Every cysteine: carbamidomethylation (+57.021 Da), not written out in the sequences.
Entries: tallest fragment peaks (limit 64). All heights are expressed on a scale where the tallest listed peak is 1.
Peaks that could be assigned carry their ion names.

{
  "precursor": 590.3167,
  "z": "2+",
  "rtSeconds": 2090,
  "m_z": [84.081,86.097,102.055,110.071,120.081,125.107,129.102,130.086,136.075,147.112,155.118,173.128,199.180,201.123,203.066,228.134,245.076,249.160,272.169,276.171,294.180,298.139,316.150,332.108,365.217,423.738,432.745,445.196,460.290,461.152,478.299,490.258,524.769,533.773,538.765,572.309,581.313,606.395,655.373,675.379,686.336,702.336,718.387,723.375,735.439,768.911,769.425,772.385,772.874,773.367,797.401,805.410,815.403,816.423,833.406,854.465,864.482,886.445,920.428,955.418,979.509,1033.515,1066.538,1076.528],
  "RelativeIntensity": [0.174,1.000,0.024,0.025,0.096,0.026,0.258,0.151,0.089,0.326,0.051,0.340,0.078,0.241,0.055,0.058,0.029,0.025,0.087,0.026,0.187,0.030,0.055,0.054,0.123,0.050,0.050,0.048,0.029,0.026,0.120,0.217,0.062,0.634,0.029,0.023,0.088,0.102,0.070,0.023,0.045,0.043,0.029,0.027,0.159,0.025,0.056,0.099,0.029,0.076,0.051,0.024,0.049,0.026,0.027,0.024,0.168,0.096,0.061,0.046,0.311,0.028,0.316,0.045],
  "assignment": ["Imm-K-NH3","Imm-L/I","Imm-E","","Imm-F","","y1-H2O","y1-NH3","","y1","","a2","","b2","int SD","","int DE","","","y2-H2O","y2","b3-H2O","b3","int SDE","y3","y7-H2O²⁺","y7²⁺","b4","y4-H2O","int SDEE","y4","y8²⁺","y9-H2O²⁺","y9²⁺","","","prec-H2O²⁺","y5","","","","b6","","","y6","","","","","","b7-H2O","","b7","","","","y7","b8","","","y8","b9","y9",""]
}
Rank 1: LSDEEKLAFK
Reliability: 0.99
Modifications: none | Formula: C53H86N12O18 | Error: +0.5 ppm | Matched intensity: 83% | Protein match: Enolase-phosphatase E1 (A0A7M7Q3N3) | Residues: 238-247 | Residues the ladder does not order: none

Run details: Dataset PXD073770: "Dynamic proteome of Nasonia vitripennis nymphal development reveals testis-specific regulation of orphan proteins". The specimen is from Nasonia vitripennis. For digestion, trypsin was used. Recorded on Q Exactive HF.